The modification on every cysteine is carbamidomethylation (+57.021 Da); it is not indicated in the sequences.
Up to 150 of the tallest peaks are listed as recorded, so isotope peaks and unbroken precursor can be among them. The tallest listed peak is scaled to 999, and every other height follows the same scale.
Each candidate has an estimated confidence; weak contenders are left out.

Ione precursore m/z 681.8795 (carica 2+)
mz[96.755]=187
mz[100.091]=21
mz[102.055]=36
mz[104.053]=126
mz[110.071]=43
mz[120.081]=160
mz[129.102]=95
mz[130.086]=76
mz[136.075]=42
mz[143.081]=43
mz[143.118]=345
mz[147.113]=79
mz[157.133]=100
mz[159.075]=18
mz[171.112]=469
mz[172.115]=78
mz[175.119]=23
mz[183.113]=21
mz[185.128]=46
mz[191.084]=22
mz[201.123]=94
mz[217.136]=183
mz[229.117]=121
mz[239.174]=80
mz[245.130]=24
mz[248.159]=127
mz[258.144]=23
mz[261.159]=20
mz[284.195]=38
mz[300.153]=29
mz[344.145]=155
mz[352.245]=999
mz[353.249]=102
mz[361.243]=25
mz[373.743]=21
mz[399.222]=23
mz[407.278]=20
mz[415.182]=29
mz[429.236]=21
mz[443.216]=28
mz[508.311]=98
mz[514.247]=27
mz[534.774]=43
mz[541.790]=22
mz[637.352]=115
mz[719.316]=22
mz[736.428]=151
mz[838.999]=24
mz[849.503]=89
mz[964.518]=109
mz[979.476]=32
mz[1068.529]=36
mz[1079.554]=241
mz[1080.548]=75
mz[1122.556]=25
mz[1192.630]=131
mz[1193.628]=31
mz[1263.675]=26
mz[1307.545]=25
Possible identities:
#1 VALDDIVEFLTK - 99%
Monoisotopic mass: 1361.7442 Da
Bonds covered: 11 of 11
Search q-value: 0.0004
Precursor neutral mass: 1361.744 Da
Stretches of unproven order: none
Matched peaks: 171.11 is b2, 143.12 is a2, 1079.55 is y9, 120.08 is imm F, 344.15 is int. LDD, 736.43 is y6, 1192.63 is y10, 248.16 is y2, 229.12 is int. LD, 637.35 is y5, 964.52 is y8, 157.13 is int. AL-CO, 508.31 is y4, 129.10 is y1-H2O, 201.12 is int. LD-CO, 849.50 is y7, 147.11 is y1, 172.12 is b2 M+1, 130.09 is y1-NH3, 1080.55 is y9 M+1, 185.13 is int. AL, 284.20 is b3, 102.06 is imm E, 1193.63 is y10 M+1, 415.18 is int. ALDD, 300.15 is int. ALD, 514.25 is b5, 1263.68 is y11, 361.24 is y3, 399.22 is b4, 261.16 is int. FL

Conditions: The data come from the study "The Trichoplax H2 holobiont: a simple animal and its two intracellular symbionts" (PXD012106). Sample organism: Trichoplax sp. H2. Sample conditions: material: whole animals. Digest: trypsin. Fragment spectra were generated by HCD and measured on Q Exactive.